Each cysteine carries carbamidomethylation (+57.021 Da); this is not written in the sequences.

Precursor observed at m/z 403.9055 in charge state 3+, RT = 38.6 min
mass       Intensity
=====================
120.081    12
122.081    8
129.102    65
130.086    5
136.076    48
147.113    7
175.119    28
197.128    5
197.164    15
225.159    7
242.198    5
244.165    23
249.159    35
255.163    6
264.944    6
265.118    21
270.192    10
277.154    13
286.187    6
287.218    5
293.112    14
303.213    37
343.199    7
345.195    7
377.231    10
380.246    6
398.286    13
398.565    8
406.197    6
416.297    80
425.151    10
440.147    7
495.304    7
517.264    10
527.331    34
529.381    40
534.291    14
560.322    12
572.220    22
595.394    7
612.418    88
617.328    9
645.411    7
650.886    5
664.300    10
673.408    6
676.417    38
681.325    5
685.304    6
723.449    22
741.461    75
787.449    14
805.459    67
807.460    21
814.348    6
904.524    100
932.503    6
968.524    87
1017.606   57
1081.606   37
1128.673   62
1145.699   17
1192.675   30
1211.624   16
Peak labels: 175.119 is y1 +R, 303.213 is y2 +K, 416.297 is y3 +L, 529.381 is y4 +I, 676.417 is y5 +M[+15.9949], 805.459 is y6 +E, 968.524 is y7 +Y, 1081.606 is y8 +L, 534.291 is b4, 681.325 is b5 +M[+15.9949], 286.187 is y2-NH3, 398.286 is y3-H2O, 612.418 is y5-CH4SO, 741.461 is y6-CH4SO, 787.449 is y6-H2O, 904.524 is y7-CH4SO, 1017.606 is y8-CH4SO, 225.159 is b2-NH3, 517.264 is b4-NH3, 617.328 is b5-CH4SO, 664.300 is b5-NH3, 406.197 is LYE internal, 440.147 is YEM[+15.9949] internal, 136.076 is immonium Y
Best hit: KLYEM[+15.9949]ILKR, 99%
PTMs: oxidation on M5
Molecular formula: C55H96N14O14S
Monoisotopic mass: 1208.6951 Da
Mass error: -0.4 ppm
Explained intensity: 60%
Backbone bonds with an ion: 8 of 8
Protein: ADP-ribosylation factor-like protein 4C (ARL4C, P56559)
Position in protein: 174-182
Protein's organism: Homo sapiens
Residues whose order the peaks leave open: none

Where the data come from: Biological source: Homo sapiens. Conditions of this sample: strain: Jurkat; material: cells; health: T-cell acute lymphoblastic leukemia; treatment: lysis with sodium deoxycholate; dose: 0.25% (w/v); extract: HLA class I immunoprecipitation (W6/32); fraction: pooled odd fractions. The peptides were not produced by a protease digestion step. The instrument in this experiment was Orbitrap Fusion Lumos.